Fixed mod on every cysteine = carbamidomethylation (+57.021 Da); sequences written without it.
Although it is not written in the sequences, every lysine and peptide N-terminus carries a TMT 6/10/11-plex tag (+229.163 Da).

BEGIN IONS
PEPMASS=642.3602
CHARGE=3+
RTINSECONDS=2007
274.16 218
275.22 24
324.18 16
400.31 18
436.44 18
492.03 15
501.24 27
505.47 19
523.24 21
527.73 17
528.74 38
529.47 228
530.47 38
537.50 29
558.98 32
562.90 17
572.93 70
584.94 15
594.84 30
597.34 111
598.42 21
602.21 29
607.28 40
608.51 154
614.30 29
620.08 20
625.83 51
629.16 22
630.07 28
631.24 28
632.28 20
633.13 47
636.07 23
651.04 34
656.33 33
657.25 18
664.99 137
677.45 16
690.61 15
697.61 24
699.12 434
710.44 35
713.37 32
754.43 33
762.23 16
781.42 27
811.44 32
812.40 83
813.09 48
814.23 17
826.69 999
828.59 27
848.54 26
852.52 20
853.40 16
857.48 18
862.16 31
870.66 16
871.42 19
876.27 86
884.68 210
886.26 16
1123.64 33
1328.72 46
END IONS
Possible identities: no reliable match
Precursor neutral mass: 1924.059 Da

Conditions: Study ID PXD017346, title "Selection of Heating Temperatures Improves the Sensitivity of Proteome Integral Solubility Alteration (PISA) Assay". The sample was obtained from Homo sapiens. The sample: material: cell line lysate. Protease used: trypsin. The fragmentation method was CID, and the measurements were made on Orbitrap Fusion. Low-resolution MS/MS; allow 0.5 m/z on fragment masses.